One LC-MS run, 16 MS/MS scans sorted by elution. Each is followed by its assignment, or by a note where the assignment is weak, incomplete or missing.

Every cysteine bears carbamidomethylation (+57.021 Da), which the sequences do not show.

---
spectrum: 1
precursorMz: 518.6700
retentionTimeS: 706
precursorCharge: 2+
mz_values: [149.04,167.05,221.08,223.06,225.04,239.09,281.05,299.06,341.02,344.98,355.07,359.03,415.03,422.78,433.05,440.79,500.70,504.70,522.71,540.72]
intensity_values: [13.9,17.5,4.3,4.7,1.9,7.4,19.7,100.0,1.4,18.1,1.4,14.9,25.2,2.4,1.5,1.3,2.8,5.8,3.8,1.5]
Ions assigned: no assignments
Likeliest peptide: not identified

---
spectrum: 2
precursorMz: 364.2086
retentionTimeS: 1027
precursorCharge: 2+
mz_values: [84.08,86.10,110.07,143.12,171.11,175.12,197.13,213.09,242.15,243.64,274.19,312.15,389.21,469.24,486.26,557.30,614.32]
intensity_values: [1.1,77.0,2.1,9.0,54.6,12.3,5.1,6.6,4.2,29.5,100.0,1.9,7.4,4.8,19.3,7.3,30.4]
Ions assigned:
ion	m/z
immonium L/I	86.10
a2	143.12
b2	171.11
y1	175.12
int. PD	213.09
b3	242.15
y4++	243.64
y2	274.19
int. PDV	312.15
y3	389.21
y4-NH3	469.24
y4	486.26
y5	557.30
y6	614.32
Likeliest peptide: LGAPDVR (0.95)

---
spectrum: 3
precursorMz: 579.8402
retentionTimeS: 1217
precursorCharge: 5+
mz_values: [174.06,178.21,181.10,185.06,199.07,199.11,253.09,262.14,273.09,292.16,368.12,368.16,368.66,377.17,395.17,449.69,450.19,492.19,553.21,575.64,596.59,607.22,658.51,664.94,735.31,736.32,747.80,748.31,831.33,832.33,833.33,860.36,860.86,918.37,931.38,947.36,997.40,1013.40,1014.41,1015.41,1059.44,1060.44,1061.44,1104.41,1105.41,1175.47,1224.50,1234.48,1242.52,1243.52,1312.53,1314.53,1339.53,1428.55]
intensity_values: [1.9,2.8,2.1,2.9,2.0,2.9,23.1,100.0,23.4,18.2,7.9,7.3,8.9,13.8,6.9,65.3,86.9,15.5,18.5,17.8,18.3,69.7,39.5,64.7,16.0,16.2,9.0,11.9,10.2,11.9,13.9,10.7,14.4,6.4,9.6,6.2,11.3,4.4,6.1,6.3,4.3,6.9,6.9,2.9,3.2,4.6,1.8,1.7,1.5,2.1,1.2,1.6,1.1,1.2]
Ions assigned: no assignments
Likeliest peptide: unassigned

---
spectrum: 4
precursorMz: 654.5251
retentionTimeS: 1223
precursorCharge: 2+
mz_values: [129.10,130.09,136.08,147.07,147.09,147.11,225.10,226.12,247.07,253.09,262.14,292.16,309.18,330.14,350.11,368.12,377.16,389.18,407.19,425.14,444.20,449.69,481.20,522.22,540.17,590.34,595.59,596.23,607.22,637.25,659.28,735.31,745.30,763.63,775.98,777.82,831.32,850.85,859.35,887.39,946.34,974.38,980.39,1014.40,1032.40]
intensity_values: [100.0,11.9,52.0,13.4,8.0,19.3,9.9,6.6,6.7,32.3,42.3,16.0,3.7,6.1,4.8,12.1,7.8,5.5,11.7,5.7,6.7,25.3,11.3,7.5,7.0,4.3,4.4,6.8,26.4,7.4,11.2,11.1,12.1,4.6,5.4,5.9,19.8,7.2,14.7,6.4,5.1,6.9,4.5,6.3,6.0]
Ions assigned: no assignments
Likeliest peptide: not identified

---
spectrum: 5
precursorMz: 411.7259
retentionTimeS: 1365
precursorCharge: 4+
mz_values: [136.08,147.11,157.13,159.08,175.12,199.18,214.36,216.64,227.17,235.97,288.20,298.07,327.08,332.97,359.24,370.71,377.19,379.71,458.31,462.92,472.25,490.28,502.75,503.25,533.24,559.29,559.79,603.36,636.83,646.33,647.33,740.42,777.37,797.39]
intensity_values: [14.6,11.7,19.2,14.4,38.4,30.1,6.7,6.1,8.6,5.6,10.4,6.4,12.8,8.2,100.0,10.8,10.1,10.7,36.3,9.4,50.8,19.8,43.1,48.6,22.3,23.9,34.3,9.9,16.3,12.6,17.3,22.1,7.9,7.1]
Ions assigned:
ion	m/z
b2	159.08
y1	175.12
y6++	370.71
y3	377.19
y12+++	462.92
y4	490.28
y5	603.36
y11-NH3++	636.83
y6	740.42
Likeliest peptide: SAVPQGQHVHLLMAR (0.98)

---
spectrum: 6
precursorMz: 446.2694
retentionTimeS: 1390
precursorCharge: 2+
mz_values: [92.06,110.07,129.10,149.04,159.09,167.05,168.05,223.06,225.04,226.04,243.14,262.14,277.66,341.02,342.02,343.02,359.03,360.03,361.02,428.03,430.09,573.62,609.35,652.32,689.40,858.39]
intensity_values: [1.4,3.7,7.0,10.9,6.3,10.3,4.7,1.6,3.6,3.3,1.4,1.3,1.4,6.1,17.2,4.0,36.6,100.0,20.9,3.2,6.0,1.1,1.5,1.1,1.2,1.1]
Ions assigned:
ion	m/z
b6	689.40
Likeliest peptide: KIKDFGIA (0.60); none of these (0.40)

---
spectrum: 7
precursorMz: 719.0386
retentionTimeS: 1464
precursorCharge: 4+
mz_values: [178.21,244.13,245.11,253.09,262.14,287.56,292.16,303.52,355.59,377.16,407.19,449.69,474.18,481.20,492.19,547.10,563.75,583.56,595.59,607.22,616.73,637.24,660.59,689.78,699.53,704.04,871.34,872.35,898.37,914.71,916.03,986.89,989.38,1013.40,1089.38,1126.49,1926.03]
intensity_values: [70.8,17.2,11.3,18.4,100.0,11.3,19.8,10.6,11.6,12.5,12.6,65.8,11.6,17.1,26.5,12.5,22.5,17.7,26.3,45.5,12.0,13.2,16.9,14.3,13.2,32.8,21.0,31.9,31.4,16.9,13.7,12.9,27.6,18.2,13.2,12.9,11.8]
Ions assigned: no assignments
Likeliest peptide: unidentified

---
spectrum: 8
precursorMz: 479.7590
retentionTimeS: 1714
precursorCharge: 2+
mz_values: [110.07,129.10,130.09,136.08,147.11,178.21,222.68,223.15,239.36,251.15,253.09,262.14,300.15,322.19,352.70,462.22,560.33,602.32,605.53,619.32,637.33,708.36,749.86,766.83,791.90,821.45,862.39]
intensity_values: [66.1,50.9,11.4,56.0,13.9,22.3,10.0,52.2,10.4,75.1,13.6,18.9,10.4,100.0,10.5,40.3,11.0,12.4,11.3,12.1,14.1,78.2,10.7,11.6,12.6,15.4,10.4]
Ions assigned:
ion	m/z
immonium H	110.07
a2	223.15
b2	251.15
y2	322.19
b6-H2O	619.32
b6	637.33
y6	708.36
y7	821.45
Likeliest peptide: HLGLTDFR (0.55); none of these (0.45)

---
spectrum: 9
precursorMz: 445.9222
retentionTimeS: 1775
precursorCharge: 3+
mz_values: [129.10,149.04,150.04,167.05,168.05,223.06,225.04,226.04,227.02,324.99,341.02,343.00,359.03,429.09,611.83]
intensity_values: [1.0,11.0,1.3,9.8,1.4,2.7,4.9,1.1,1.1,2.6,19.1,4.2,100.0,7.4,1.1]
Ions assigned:
ion	m/z
y1-H2O	129.10
y11++	611.83
Likeliest peptide: LAEEASKFTLVK (0.60); none of these (0.40)

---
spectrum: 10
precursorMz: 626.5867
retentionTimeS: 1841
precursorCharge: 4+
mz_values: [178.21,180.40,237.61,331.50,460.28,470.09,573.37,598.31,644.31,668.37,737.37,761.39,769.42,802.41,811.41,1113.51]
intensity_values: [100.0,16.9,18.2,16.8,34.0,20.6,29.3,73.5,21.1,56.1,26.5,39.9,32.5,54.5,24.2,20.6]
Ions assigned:
ion	m/z
b12++	598.31
y6	668.37
y7	769.42
b16-H2O++	802.41
b16++	811.41
Likeliest peptide: RASRPAGPVSSEPLDTITPAPEVR (0.60); none of these (0.40)

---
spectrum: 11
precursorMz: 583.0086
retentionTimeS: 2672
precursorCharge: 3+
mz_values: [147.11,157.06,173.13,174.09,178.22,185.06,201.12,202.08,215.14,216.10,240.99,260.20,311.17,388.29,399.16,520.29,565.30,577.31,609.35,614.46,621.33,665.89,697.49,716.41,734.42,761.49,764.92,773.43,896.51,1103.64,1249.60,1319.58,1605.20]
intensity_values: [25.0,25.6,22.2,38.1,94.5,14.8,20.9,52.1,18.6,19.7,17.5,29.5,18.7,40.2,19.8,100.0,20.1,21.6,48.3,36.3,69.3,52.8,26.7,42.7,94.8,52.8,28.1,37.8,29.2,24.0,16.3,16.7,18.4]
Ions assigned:
ion	m/z
y5++	311.17
y4	520.29
y5	621.33
y6-H2O	716.41
y6	734.42
b9-H2O	896.51
Likeliest peptide: TKNLVLGTSVLTPTFR (0.60); none of these (0.40)

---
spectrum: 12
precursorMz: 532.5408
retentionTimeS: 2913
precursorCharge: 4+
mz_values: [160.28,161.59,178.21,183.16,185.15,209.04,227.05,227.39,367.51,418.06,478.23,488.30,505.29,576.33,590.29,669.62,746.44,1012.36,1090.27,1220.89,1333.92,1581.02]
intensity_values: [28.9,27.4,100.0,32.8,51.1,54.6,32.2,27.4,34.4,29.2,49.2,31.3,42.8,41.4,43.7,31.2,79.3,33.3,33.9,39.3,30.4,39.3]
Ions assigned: no assignments
Likeliest peptide: no reliable match

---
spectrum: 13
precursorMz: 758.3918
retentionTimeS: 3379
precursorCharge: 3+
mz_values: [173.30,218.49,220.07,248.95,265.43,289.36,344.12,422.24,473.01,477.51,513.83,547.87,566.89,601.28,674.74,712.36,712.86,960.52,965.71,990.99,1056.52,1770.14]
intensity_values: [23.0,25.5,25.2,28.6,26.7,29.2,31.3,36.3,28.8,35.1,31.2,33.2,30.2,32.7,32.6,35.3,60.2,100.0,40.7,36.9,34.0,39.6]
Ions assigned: no assignments
Likeliest peptide: unknown

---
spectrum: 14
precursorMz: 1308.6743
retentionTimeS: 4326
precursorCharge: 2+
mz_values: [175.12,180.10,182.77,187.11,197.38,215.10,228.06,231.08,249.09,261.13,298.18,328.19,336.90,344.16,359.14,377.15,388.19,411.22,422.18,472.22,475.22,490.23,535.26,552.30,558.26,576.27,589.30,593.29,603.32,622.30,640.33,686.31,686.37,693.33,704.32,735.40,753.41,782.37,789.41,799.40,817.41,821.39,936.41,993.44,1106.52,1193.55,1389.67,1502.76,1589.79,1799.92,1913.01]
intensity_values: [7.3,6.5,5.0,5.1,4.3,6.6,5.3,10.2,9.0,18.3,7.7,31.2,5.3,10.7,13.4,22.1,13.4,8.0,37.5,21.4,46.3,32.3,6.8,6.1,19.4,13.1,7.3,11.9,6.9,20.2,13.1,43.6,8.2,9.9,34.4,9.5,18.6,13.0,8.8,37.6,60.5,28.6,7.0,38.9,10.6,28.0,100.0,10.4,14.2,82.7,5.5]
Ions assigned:
ion	m/z
y1	175.12
b7-H2O	686.31
b7	704.32
b15-H2O++	799.40
b13	1389.67
b14	1502.76
y16	1913.01
Likeliest peptide: MSSPMVARSLDVDLLARELGNWR (0.60); none of these (0.40)

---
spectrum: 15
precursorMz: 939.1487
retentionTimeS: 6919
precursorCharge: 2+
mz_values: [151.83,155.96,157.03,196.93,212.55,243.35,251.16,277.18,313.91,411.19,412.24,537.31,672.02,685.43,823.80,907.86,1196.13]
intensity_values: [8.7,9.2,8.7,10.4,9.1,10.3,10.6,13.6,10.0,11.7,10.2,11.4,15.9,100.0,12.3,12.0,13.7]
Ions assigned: no assignments
Likeliest peptide: unknown

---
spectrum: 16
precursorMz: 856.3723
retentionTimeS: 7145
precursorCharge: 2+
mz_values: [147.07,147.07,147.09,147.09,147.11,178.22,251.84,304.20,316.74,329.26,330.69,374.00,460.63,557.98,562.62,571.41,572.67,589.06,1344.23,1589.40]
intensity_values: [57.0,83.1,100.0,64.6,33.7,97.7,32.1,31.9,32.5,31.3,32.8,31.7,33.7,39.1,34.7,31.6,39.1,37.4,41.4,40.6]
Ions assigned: no assignments
Likeliest peptide: not identified

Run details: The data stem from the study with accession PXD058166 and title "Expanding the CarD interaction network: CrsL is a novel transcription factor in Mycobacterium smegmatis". The sample analysed here came from Mycolicibacterium smegmatis. Sample conditions: material: cells; genotype: wild type (untagged); time: stationary phase (24 h); medium: Middlebrook 7H9 with 0.2% glycerol and 0.05% Tween 80; extract: anti-FLAG immunoprecipitation eluate. Protease for the digest: trypsin. For these measurements the instrument was Orbitrap Fusion Lumos and fragmentation was done by HCD.